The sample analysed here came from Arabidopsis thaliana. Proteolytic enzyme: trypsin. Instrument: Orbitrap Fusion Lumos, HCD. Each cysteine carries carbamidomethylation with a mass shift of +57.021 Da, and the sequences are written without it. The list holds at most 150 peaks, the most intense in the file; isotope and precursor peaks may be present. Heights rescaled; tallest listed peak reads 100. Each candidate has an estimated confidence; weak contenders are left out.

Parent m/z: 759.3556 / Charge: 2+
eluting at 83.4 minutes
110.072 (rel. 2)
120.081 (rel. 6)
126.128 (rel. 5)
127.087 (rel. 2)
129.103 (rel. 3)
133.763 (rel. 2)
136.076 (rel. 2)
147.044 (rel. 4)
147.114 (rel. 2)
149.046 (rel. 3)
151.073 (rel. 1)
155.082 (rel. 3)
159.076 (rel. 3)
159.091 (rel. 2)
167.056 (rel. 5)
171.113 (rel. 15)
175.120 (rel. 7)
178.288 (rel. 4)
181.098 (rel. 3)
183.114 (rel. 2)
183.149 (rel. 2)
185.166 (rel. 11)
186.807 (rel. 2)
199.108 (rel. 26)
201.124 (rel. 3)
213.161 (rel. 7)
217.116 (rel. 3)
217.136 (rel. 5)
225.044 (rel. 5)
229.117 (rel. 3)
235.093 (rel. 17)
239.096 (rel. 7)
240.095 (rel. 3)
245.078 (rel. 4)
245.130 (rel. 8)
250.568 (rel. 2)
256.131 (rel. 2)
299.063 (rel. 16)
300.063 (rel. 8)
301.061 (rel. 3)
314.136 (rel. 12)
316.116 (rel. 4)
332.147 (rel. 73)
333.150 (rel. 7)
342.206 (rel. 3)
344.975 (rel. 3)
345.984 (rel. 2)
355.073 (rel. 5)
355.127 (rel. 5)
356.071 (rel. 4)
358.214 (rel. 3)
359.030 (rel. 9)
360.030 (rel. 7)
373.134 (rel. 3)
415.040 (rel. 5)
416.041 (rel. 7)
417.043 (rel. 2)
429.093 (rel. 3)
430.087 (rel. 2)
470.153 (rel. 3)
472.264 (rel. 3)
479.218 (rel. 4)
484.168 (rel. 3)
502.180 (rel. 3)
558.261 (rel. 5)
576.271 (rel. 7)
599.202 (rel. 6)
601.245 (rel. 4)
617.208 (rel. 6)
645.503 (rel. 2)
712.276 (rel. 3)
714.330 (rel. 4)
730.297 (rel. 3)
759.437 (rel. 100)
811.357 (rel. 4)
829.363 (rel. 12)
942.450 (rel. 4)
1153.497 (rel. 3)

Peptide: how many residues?
14 residues in total.

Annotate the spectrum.
m/z 120.081: immonium F
m/z 185.166: a2
m/z 213.161: b2
m/z 235.093: y2
m/z 314.136: y3-H2O
m/z 316.116: int(DAE)
m/z 332.147: y3
m/z 333.150: y3+i
m/z 342.206: b3
m/z 358.214: int(LPF)
m/z 479.218: y4
m/z 558.261: y5-H2O
m/z 576.271: y5
m/z 714.330: b7
m/z 811.357: b8-H2O
m/z 829.363: b8
m/z 942.450: b9

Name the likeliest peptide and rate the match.
IVEGDAEDLPFPTD (0.99)

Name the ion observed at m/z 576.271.
m/z: 576.271 | Ion: y5 | Description: the last 5 residues (PFPTD), charge 1+

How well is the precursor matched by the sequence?
Calc. m/z 759.3539, error +2.2 ppm.

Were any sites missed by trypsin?
No, none.